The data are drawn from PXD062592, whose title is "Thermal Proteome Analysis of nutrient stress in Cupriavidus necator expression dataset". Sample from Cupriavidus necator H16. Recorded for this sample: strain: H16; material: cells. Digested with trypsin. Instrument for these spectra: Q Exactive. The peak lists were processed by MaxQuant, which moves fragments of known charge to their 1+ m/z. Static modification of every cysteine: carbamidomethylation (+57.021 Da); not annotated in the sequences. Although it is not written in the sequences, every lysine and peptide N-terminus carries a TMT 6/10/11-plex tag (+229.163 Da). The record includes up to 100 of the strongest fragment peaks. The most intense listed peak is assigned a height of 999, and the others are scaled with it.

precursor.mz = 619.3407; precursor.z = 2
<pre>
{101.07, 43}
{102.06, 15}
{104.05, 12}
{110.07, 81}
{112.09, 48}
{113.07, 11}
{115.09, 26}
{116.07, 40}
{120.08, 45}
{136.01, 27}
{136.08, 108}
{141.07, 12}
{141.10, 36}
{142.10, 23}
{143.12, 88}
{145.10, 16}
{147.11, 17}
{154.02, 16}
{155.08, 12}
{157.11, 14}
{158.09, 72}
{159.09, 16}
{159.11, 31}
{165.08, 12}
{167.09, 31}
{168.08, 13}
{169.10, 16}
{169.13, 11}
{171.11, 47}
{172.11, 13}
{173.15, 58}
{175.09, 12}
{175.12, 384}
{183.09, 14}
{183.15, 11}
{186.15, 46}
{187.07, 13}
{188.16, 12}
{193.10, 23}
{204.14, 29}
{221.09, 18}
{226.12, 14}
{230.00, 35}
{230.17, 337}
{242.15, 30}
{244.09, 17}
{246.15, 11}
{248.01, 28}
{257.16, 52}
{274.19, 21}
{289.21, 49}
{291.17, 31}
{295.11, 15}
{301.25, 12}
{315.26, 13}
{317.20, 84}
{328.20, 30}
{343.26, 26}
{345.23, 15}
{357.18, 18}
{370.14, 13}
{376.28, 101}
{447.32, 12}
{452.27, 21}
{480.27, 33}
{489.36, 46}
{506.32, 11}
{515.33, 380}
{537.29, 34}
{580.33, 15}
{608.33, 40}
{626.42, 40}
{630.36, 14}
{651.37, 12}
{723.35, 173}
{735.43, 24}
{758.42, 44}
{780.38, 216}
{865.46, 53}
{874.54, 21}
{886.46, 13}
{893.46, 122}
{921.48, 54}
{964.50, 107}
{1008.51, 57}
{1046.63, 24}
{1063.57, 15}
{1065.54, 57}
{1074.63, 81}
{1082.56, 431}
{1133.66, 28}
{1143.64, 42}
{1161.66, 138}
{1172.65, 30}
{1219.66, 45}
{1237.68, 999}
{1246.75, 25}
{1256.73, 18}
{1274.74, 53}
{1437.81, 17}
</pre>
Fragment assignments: 175.12 is y1 +R; 274.19 is y2 +V; 345.23 is y3 +A; 515.33 is y5 +GL; 630.36 is y6 +D; 758.42 is y8 +GA; 921.48 is y9 +Y; 317.20 is b1 +S; 480.27 is b2 +Y; 537.29 is b3 +G; 608.33 is b4 +A; 723.35 is b5 +D; 780.38 is b6 +G; 893.46 is b7 +L; 964.50 is b8 +A; 1063.57 is b9 +V; 157.11 is y1-H2O; 158.09 is y1-NH3; 257.16 is y2-NH3; 328.20 is y3-NH3; 289.21 is a1; 452.27 is a2; 580.33 is a4; 865.46 is a7; 1237.68 is p; 242.15 is internal GLA; 244.09 is internal GAD; 357.18 is internal ADGL; 112.09 is immonium R-NH3; 136.08 is immonium Y; 230.17 is cleaved tag
Best match: SYGADGLAVR
Confidence: 0.99
Calculated mass: 1236.6665 Da
Precursor mass error: +0.2 ppm
Cleavages seen: 9 of 9
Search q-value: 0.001
Protein match: ABC transporter permease (H16_A3022, Q0K7C4)
Protein's organism: Cupriavidus necator